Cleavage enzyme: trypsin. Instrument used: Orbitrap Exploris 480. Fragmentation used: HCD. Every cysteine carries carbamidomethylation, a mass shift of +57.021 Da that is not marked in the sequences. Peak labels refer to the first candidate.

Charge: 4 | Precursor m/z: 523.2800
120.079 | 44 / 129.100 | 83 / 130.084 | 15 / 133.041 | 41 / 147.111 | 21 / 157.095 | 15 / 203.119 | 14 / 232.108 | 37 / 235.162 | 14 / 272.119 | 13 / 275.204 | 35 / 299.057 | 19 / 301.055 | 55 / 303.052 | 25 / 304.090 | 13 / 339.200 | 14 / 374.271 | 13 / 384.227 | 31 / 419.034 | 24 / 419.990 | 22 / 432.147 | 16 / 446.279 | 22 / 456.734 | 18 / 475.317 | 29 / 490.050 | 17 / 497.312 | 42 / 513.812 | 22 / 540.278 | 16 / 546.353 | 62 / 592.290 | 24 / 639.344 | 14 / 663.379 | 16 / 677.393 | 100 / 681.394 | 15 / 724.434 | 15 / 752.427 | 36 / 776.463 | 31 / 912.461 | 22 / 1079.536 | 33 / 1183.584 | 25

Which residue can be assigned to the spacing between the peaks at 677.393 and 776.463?
The residue mass of valine (V) is 99.068, which matches the gap of 99.070.

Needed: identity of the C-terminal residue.
Lysine, K.

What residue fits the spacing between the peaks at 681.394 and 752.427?
Gap of 71.033 observed, consistent with residue mass 71.037 for alanine (A).

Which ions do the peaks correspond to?
129.100 = y1-H2O; 130.084 = y1-NH3; 133.041 = imm C(cam); 147.111 = y1; 157.095 = internal VG; 272.119 = internal VGD; 275.204 = y2; 304.090 = internal GDM; 339.200 = y6++; 374.271 = y3; 384.227 = b3; 432.147 = internal CVGD; 456.734 = b8++; 475.317 = y4; 497.312 = b4; 540.278 = y10++; 546.353 = y5; 592.290 = b11++; 663.379 = b6-H2O; 677.393 = y6; 681.394 = b6; 724.434 = a7; 752.427 = b7; 776.463 = y7; 912.461 = b8; 1079.536 = y10; 1183.584 = b11

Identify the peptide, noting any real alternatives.
  LNRLPSACVGDMVMATVKK - 0.99

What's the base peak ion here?
That's y6 at m/z 677.393, in other words the last 6 residues (MATVKK), charge 1+.

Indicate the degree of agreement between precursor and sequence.
We calculate m/z 523.2784, so the error is +3.0 ppm.